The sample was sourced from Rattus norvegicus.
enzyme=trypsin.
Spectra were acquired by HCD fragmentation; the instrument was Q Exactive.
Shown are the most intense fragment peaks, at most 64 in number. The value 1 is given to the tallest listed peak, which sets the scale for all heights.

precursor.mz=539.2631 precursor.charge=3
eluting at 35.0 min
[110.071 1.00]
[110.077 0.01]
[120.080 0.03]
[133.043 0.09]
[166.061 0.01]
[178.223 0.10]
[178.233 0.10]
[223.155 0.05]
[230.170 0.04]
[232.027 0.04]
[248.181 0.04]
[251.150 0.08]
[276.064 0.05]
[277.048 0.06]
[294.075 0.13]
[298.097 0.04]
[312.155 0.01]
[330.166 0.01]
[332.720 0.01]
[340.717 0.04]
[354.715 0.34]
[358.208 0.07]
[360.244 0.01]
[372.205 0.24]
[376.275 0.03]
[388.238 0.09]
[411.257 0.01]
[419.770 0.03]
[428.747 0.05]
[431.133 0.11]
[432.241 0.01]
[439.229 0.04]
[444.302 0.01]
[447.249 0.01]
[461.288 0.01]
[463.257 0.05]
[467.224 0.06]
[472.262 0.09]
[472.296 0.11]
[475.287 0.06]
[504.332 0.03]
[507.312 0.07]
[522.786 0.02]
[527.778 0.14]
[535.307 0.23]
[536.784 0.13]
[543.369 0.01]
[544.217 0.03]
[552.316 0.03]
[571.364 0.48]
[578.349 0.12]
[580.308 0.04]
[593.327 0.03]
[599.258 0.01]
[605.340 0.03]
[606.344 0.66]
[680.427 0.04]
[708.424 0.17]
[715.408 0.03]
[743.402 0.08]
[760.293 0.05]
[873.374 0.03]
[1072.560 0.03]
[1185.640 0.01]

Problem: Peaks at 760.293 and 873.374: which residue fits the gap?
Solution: The spacing of 113.081 matches leucine or isoleucine (L/I), whose residue mass is 113.084.

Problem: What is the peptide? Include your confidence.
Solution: [TMT6plex]-GTFAHLSELHC[Carbamidomethyl]D (very strong, 99%)

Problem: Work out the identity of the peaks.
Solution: 110.071 [immonium H] | 606.344 [b4] | 372.205 [b5++] | 535.307 [b3] | 527.778 [b8-H2O++] | 294.075 [y2] | 536.784 [b8++] | 578.349 [a4] | 431.133 [y3] | 472.262 [b7++] | 388.238 [b2] | 133.043 [immonium C(cam)] | 743.402 [b5] | 251.150 [int. HL] | 507.312 [a3] | 467.224 [int. HLSE] | 463.257 [b7-H2O++] | 276.064 [y2-H2O] | 223.155 [int. HL-CO] | 428.747 [b6++] | 760.293 [y6] | 230.170 [intact tag] | 298.097 [int. HC[Carbamidomethyl]] | 544.217 [y4] | 593.327 [b9++] | 715.408 [a5] | 120.080 [immonium F] | 1072.560 [b8] | 873.374 [y7] | 1185.640 [b9] | 330.166 [int. LSE] | 312.155 [int. LSE-H2O] | 360.244 [a2]

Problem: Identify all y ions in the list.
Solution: y2, y3, y4, y6 and y7.

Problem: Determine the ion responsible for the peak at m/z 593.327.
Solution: Peak at m/z 593.327, assigned b9++: the first 9 residues (GTFAHLSEL), charge 2+.

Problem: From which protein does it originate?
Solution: Hemoglobin subunit beta-2 (P11517), residues 84 to 95 (not unique: other genes encoding it, 2).